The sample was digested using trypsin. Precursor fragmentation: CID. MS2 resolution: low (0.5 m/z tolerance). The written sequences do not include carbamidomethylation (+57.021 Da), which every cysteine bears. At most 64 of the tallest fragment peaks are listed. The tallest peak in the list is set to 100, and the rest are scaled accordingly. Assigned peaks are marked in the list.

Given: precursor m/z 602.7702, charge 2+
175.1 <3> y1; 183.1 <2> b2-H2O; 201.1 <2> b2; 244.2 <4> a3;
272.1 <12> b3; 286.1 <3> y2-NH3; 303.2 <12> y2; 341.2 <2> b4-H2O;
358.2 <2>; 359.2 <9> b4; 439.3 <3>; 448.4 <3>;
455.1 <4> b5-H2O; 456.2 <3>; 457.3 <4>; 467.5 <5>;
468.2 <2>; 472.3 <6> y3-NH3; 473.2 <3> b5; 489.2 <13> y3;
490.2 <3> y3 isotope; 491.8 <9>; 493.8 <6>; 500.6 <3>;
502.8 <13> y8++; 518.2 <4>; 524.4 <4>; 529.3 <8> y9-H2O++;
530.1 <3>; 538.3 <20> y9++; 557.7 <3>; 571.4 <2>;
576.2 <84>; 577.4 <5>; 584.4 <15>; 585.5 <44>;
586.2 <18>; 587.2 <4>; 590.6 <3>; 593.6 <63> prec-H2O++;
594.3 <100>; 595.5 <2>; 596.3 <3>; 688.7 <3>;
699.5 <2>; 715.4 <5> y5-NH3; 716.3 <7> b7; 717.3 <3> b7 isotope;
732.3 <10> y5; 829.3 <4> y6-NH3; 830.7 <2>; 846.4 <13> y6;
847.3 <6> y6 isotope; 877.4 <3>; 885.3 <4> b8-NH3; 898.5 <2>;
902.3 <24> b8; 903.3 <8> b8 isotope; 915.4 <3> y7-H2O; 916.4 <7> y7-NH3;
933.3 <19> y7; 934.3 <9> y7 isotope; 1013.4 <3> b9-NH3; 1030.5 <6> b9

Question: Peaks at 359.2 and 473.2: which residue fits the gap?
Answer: The distance between the peaks is 114.0, which fits the residue mass of asparagine (N), 114.0.

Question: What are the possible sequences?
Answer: (+42.01)-SAASNENWQR [very high, 99%]

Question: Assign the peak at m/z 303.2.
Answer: The signal at m/z 303.2 is annotated y2: the last 2 residues (QR), charge 1+.

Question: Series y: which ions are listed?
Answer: y1, y2, y3, y5, y6, y7, y8 and y9.

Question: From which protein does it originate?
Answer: 2-hydroxyacyl-CoA lyase 2 (CGI_10016018, K1QG61), residues 2 to 11 (other genes whose proteins hold it: 1).